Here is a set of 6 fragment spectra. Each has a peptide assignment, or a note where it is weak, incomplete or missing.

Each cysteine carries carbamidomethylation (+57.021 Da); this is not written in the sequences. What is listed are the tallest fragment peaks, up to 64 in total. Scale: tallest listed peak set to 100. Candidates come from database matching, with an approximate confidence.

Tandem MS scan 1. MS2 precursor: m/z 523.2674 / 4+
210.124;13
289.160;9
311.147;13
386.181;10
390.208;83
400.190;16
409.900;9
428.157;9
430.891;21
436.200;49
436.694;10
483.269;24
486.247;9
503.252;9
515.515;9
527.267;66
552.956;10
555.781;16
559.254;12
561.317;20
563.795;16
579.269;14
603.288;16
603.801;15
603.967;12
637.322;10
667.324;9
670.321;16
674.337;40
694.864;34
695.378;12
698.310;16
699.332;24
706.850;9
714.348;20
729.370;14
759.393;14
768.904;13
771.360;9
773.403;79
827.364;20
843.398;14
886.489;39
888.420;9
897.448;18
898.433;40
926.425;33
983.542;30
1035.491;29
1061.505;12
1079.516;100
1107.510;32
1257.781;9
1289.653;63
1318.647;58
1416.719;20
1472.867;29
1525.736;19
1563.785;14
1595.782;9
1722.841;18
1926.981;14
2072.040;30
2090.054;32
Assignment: YVATLGVEVHPLVFHTNR, carrying a calcium ion in place of two protons (+37.947 Da) at an undetermined site (0.40)
Explained peaks:
210.124;13 <none>
289.160;9 <y2>
311.147;13 <none>
386.181;10 <internal FHT>
390.208;83 <y3>
400.190;16 <none>
409.900;9 <none>
428.157;9 <none>
430.891;21 <none>
436.200;49 <none>
436.694;10 <none>
483.269;24 <y8-H2O(2+)>
486.247;9 <none>
503.252;9 <none>
515.515;9 <none>
527.267;66 <y4>
552.956;10 <none>
555.781;16 <none>
559.254;12 <none>
561.317;20 <none>
563.795;16 <none>
579.269;14 <none>
603.288;16 <none>
603.801;15 <none>
603.967;12 <none>
637.322;10 <none>
667.324;9 <none>
670.321;16 <none>
674.337;40 <y5>
694.864;34 <none>
695.378;12 <none>
698.310;16 <none>
699.332;24 <none>
706.850;9 <none>
714.348;20 <none>
729.370;14 <none>
759.393;14 <none>
768.904;13 <none>
771.360;9 <none>
773.403;79 <y6>
827.364;20 <none>
843.398;14 <none>
886.489;39 <y7>
888.420;9 <none>
897.448;18 <none>
898.433;40 <none>
926.425;33 <none>
983.542;30 <y8>
1035.491;29 <none>
1061.505;12 <none>
1079.516;100 <a10>
1107.510;32 <b10>
1257.781;9 <none>
1289.653;63 <none>
1318.647;58 <none>
1416.719;20 <b13>
1472.867;29 <none>
1525.736;19 <none>
1563.785;14 <b14>
1595.782;9 <none>
1722.841;18 <none>
1926.981;14 <y17>
2072.040;30 <none>
2090.054;32 <prec>

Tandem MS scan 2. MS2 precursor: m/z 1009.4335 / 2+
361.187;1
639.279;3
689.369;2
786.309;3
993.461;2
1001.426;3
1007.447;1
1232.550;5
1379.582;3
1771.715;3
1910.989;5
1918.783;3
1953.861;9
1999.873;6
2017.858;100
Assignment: VFNYDM(+15.99)PEDSDTYLHR (0.90)
Protein match: ATP-dependent RNA helicase DDX39A (Ddx39a, Q8VDW0)
Peptide ends: one end was not made by the enzyme
Explained peaks:
361.187;1 <b3>
639.279;3 <b5>
689.369;2 <y5>
786.309;3 <b6>
993.461;2 <none>
1001.426;3 <none>
1007.447;1 <none>
1232.550;5 <y10>
1379.582;3 <y11>
1771.715;3 <y14>
1910.989;5 <none>
1918.783;3 <y15>
1953.861;9 <none>
1999.873;6 <none>
2017.858;100 <prec>

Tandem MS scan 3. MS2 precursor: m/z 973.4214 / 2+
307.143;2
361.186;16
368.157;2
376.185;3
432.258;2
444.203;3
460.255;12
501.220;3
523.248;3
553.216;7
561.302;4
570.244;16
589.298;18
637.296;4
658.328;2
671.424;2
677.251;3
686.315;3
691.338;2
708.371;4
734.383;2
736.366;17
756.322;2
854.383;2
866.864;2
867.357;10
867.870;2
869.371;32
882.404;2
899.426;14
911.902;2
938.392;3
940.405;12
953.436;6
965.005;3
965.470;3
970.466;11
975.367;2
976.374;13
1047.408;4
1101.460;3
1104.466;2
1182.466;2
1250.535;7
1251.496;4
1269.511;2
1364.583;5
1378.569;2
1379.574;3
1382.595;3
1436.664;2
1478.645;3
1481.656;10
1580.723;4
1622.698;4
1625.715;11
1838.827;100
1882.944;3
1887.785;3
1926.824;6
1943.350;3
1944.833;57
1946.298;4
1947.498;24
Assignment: NVFVEFYAPW(+31.99)CGHCK (0.90)
Protein match: Protein disulfide-isomerase (P4hb, P09103)
Explained peaks:
307.143;2 <y2>
361.186;16 <b3>
368.157;2 <none>
376.185;3 <internal FVE>
432.258;2 <a4>
444.203;3 <y3>
460.255;12 <b4>
501.220;3 <y4>
523.248;3 <none>
553.216;7 <none>
561.302;4 <a5>
570.244;16 <none>
589.298;18 <b5>
637.296;4 <none>
658.328;2 <none>
671.424;2 <none>
677.251;3 <none>
686.315;3 <none>
691.338;2 <none>
708.371;4 <a6>
734.383;2 <none>
736.366;17 <b6>
756.322;2 <none>
854.383;2 <none>
866.864;2 <y13(2+)>
867.357;10 <none>
867.870;2 <none>
869.371;32 <none>
882.404;2 <b7-NH3>
899.426;14 <b7>
911.902;2 <none>
938.392;3 <none>
940.405;12 <none>
953.436;6 <b8-NH3>
965.005;3 <none>
965.470;3 <none>
970.466;11 <b8>
975.367;2 <none>
976.374;13 <y7>
1047.408;4 <y8>
1101.460;3 <none>
1104.466;2 <none>
1182.466;2 <none>
1250.535;7 <none>
1251.496;4 <none>
1269.511;2 <none>
1364.583;5 <none>
1378.569;2 <none>
1379.574;3 <none>
1382.595;3 <none>
1436.664;2 <none>
1478.645;3 <none>
1481.656;10 <none>
1580.723;4 <none>
1622.698;4 <none>
1625.715;11 <none>
1838.827;100 <none>
1882.944;3 <none>
1887.785;3 <none>
1926.824;6 <none>
1943.350;3 <none>
1944.833;57 <none>
1946.298;4 <none>
1947.498;24 <none>

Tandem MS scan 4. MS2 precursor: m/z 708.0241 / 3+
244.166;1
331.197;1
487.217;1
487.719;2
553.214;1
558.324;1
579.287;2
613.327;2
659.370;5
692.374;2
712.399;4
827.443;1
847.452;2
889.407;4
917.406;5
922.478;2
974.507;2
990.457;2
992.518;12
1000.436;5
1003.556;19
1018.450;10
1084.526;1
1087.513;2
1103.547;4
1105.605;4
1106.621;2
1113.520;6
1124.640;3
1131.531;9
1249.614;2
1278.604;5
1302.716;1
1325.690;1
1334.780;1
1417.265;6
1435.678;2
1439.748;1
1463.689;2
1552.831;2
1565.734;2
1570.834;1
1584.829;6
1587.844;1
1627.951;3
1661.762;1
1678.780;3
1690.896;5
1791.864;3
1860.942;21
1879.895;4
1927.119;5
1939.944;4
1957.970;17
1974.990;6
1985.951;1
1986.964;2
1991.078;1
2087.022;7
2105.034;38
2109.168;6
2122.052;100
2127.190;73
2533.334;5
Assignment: no confident match

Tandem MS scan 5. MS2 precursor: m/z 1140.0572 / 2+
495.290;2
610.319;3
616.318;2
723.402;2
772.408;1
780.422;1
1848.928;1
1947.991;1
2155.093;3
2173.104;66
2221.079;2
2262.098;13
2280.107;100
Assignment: no confident match

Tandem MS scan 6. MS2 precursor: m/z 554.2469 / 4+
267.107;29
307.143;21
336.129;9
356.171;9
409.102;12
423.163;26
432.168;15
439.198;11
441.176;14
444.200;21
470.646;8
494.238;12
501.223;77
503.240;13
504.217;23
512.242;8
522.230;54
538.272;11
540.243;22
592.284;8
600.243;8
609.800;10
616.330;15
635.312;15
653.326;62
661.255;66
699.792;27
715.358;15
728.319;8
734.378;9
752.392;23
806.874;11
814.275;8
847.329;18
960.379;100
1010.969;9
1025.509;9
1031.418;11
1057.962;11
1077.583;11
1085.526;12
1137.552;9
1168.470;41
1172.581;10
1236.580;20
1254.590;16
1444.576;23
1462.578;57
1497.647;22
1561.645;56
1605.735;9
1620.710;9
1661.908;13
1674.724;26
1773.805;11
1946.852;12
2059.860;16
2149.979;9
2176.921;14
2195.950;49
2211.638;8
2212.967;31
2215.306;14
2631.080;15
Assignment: EHSSVLVM(+15.99)FHAP(+15.99)WCGHCK (0.55); or EHSSVLVM(+15.99)FHAPW(+15.99)CGHCK (0.20)
Localization is not certain.
Explained peaks (best match):
267.107;29 <b2>
307.143;21 <y2>
336.129;9 <b3-H2O>
356.171;9 <internal FHA>
409.102;12 <none>
423.163;26 <b4-H2O>
432.168;15 <internal M(+15.99)FH>
439.198;11 <none>
441.176;14 <b4>
444.200;21 <y3>
470.646;8 <none>
494.238;12 <none>
501.223;77 <y4>
503.240;13 <none>
504.217;23 <none>
512.242;8 <a5>
522.230;54 <b5-H2O>
538.272;11 <none>
540.243;22 <b5>
592.284;8 <b10(2+)>
600.243;8 <none>
609.800;10 <none>
616.330;15 <none>
635.312;15 <b6-H2O>
653.326;62 <b6>
661.255;66 <y5>
699.792;27 <none>
715.358;15 <none>
728.319;8 <none>
734.378;9 <b7-H2O>
752.392;23 <b7>
806.874;11 <none>
814.275;8 <internal P(+15.99)WCGHC>
847.329;18 <y6>
960.379;100 <y7>
1010.969;9 <none>
1025.509;9 <none>
1031.418;11 <y8>
1057.962;11 <none>
1077.583;11 <none>
1085.526;12 <none>
1137.552;9 <none>
1168.470;41 <y9>
1172.581;10 <none>
1236.580;20 <b11-H2O>
1254.590;16 <b11>
1444.576;23 <none>
1462.578;57 <y11>
1497.647;22 <y12-CH4SO>
1561.645;56 <y12>
1605.735;9 <none>
1620.710;9 <none>
1661.908;13 <none>
1674.724;26 <y13>
1773.805;11 <y14>
1946.852;12 <none>
2059.860;16 <none>
2149.979;9 <none>
2176.921;14 <none>
2195.950;49 <none>
2211.638;8 <none>
2212.967;31 <none>
2215.306;14 <none>
2631.080;15 <none>

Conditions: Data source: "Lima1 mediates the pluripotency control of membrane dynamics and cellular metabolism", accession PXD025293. Sampled organism(s): Mus musculus. Proximity-biotinylated lysates (1 mg) digested with LysC/trypsin; biotinylated peptides enriched with anti-biotin antibody beads; C18 Stage tips; nanoElute C18 90 min gradient; timsTOF Pro positive mode PASEF. Digestion: trypsin. MS used: timsTOF Pro. Peaks come from MaxQuant's processed lists, in which most multiply charged fragments are given as 1+.